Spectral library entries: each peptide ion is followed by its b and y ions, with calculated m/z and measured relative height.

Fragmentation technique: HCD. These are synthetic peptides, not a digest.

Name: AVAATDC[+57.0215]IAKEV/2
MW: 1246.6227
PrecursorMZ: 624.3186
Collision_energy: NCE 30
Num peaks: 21
118.086 9 y1
171.113 100 b2
242.150 67 b3
247.129 6 y2
313.187 12 b4
375.224 32 y3
414.235 5 b5
446.261 24 y4
468.229 4 y8(2+)
501.258 3 b10(2+)
529.262 4 b6
539.266 5 y10(2+)
559.345 4 y5
719.376 16 y6
802.376 8 b8
834.403 19 y7
873.413 7 b9
935.450 46 y8
1006.487 42 y9
1077.525 87 y10
1130.551 10 b11

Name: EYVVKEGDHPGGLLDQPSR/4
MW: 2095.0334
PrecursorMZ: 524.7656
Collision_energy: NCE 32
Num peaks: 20
175.119 17 y1
180.106 17 y3(2+)
262.151 12 y2
293.113 13 b2
310.176 2 b5(2+)
359.204 100 y3
392.182 13 b3
431.218 5 y12(3+)
487.262 12 y4
491.250 3 b4
529.251 2 b9(2+)
602.289 14 y5
606.288 3 b11(2+)
634.799 11 b12(2+)
691.341 18 b13(2+)
747.883 4 b14(2+)
748.388 5 b6
805.409 16 b7
920.436 2 b8
1057.495 5 b9

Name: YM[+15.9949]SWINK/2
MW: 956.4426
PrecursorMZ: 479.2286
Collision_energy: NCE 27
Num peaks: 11
147.113 15 y1
261.156 37 y2
311.106 26 b2
374.240 16 y3
397.697 5 y6(2+)
398.138 8 b3
560.319 11 y4
584.217 5 b4
647.351 100 y5
697.301 3 b5
794.387 30 y6

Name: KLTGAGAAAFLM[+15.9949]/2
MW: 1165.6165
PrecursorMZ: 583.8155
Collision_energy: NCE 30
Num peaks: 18
166.053 100 y1
242.186 2 b2
279.137 57 y2
335.698 3 b8(2+)
343.234 3 b3
371.216 4 b9(2+)
426.206 10 y3
444.751 2 b10(2+)
471.293 3 b5
497.243 2 y4
528.314 1 b6
568.280 1 y5
599.351 6 b7
670.388 10 b8
696.339 3 y7
741.425 33 b9
888.494 51 b10
1001.578 30 b11

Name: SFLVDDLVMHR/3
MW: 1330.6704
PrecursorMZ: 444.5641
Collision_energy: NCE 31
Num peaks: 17
175.119 22 y1
222.113 1 y3(2+)
235.108 41 b2
271.647 4 y4(2+)
312.178 18 y2
328.189 12 y5(2+)
348.192 9 b3
385.703 8 y6(2+)
443.218 100 y3
447.260 5 b4
492.750 29 y8(2+)
542.287 49 y4
549.292 18 y9(2+)
655.371 25 y5
770.398 25 y6
885.425 74 y7
984.493 11 y8

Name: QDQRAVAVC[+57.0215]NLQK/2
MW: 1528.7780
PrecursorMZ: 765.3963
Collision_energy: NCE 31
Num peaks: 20
147.113 25 y1
275.171 23 y2
385.201 7 b7(2+)
388.255 11 y3
502.298 7 y4
514.751 12 b9(2+)
571.772 21 b10(2+)
628.314 13 b11(2+)
643.854 100 y11(2+)
662.329 18 y5
698.358 23 b6
701.367 14 y12(2+)
761.397 11 y6
769.395 17 b7
832.435 10 y7
868.464 50 b8
1028.494 14 b9
1142.537 24 b10
1255.621 37 b11
1383.680 16 b12

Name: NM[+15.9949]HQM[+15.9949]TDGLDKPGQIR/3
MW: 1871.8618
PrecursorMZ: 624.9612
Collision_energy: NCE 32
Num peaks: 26
175.119 6 y1
262.086 7 b2
285.672 12 y5(2+)
288.203 2 y2
349.719 10 y6(2+)
399.145 3 b3
407.233 4 y7(2+)
445.660 1 b7(2+)
473.283 9 y4
492.285 19 y9(2+)
527.203 3 b4
549.799 2 y10(2+)
570.336 100 y5
600.323 2 y11(2+)
673.840 3 y12(2+)
674.238 2 b5
698.431 12 y6
737.870 7 y13(2+)
806.399 15 y14(2+)
813.458 14 y7
890.313 3 b7
947.335 4 b8
983.563 3 y9
1060.419 3 b9
1175.446 3 b10
1346.673 2 y12

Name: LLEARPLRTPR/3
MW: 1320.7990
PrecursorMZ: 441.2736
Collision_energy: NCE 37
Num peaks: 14
175.119 100 y1
227.175 22 b2
265.164 2 y4(2+)
272.172 30 y2
340.708 4 b6(2+)
370.232 37 y6(2+)
373.219 20 y3
483.801 30 y8(2+)
548.323 44 y9(2+)
574.351 33 b10(2+)
583.356 39 b5
604.865 46 y10(2+)
680.409 13 b6
739.457 15 y6

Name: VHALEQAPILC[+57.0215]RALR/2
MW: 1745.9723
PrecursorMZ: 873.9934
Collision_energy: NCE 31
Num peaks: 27
175.119 73 y1
237.135 92 b2
288.203 7 y2
308.172 100 b3
359.240 13 y3
421.256 25 b4
499.800 4 y8(2+)
515.341 8 y4
535.319 4 y9(2+)
550.298 40 b5
599.348 38 y10(2+)
663.869 5 y11(2+)
675.372 4 y5
678.357 24 b6
720.411 8 y12(2+)
749.394 43 b7
755.930 37 y13(2+)
786.938 4 b14(2+)
824.459 25 y14(2+)
998.593 26 y8
1069.630 9 y9
1072.615 3 b10
1197.688 14 y10
1326.731 10 y11
1439.815 5 y12
1510.852 9 y13
1572.868 17 b14

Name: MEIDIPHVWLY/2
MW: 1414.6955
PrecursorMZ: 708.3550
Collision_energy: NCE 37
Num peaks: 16
182.081 19 y1
261.090 100 b2
295.165 11 y2
374.174 6 b3
418.702 3 b7(2+)
481.245 1 y3
489.201 17 b4
602.285 2 b5
717.372 5 y5
814.425 17 y6
836.397 5 b7
927.509 4 y7
935.466 5 b8
1042.536 2 y8
1121.545 3 b9
1155.620 2 y9

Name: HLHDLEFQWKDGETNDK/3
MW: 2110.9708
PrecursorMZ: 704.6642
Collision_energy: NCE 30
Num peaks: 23
147.113 26 y1
251.150 100 b2
262.140 17 y2
373.185 17 b6(2+)
376.183 13 y3
477.230 17 y4
503.236 13 b4
510.749 4 b8(2+)
546.751 4 y9(2+)
616.320 13 b5
663.294 30 y6
684.315 13 y11(2+)
745.363 35 b6
778.321 52 y7
805.378 4 y13(2+)
862.892 22 y14(2+)
892.431 17 b7
906.416 35 y8
931.421 70 y15(2+)
987.963 4 y16(2+)
1020.490 22 b8
1092.496 30 y9
1206.569 4 b9

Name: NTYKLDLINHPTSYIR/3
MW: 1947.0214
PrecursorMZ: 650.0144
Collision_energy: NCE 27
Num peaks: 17
175.119 12 y1
216.098 25 b2
368.703 19 y6(2+)
437.233 6 y7(2+)
494.254 12 y8(2+)
606.822 19 b10(2+)
607.338 25 y10(2+)
639.346 6 y5
664.852 25 y11(2+)
721.394 38 y12(2+)
735.367 6 b6
736.399 100 y6
785.441 38 y13(2+)
848.451 6 b7
866.973 38 y14(2+)
873.458 12 y7
1075.578 19 b9

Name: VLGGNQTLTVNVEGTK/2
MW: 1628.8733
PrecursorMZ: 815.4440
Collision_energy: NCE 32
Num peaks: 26
147.113 9 y1
213.160 36 b2
248.160 7 y2
270.181 10 b3
305.182 45 y3
327.203 5 b4
434.225 45 y4
441.246 12 b5
533.293 24 y5
569.304 10 b6
595.325 2 y11(2+)
647.336 71 y6
652.346 7 y12(2+)
670.352 5 b7
709.368 2 y14(2+)
746.404 45 y7
765.910 4 y15(2+)
783.436 2 b8
847.452 100 y8
884.484 1 b9
960.536 70 y9
1061.584 68 y10
1189.642 15 y11
1303.685 6 y12
1360.707 6 y13
1417.728 30 y14